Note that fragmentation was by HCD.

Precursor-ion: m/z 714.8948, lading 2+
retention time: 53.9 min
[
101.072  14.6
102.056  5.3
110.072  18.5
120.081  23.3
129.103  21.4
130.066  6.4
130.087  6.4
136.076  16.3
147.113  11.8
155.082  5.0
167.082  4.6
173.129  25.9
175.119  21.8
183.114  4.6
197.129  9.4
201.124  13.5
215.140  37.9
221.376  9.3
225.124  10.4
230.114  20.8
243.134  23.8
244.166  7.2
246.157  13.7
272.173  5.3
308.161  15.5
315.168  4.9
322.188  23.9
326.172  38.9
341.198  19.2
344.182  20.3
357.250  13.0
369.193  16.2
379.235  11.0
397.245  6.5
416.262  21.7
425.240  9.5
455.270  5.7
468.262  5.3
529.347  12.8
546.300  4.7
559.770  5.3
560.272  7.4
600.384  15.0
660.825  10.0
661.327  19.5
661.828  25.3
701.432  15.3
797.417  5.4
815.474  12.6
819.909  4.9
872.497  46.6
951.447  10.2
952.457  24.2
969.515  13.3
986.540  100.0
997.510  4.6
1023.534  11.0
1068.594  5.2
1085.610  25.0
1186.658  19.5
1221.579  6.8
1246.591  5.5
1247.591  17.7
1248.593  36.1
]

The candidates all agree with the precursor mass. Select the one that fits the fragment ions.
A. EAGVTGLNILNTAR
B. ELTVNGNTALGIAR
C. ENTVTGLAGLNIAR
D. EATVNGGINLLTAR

Option B. The counts of b and y ions that match are 2 for A, 13 for B, 2 for C and 3 for D.

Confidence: 99%
Interpreted peaks: a1+ = 102.06 | int(TV-CO) = 173.13 | y1+ = 175.12 | int(TV-H2O) = 183.11 | int(TV) = 201.12 | a2+ = 215.14 | b2-H2O+ = 225.12 | b2+ = 243.13 | y2+ = 246.16 | int(TVN) = 315.17 | b3-H2O+ = 326.17 | b3+ = 344.18 | y4+ = 416.26 | b4-H2O+ = 425.24 | y5+ = 529.35 | y6+ = 600.38 | y7+ = 701.43 | y8+ = 815.47 | y9+ = 872.50 | y10-NH3+ = 969.52 | y10+ = 986.54 | y11+ = 1085.61 | y12+ = 1186.66